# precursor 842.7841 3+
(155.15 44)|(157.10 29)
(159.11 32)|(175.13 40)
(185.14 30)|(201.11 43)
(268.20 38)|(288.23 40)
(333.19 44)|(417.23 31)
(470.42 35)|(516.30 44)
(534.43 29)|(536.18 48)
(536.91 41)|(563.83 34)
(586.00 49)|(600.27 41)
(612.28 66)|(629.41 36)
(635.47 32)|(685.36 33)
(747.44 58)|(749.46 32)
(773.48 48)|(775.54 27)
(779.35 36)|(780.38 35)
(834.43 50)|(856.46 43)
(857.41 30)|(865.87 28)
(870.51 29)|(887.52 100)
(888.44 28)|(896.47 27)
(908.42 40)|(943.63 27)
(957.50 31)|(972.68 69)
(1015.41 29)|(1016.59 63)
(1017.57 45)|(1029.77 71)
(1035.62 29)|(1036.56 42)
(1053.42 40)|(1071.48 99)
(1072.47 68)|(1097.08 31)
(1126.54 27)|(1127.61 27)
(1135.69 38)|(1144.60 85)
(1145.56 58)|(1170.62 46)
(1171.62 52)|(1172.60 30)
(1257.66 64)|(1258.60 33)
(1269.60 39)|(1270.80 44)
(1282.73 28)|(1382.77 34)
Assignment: unidentified

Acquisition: The study's record names Homo sapiens and Mus musculus. Sample conditions: extract: in-gel tryptic digest. Digestion of the proteins employed trypsin. Run on Orbitrap Fusion Lumos, fragmented with HCD. MS2 resolution: low (0.5 m/z tolerance).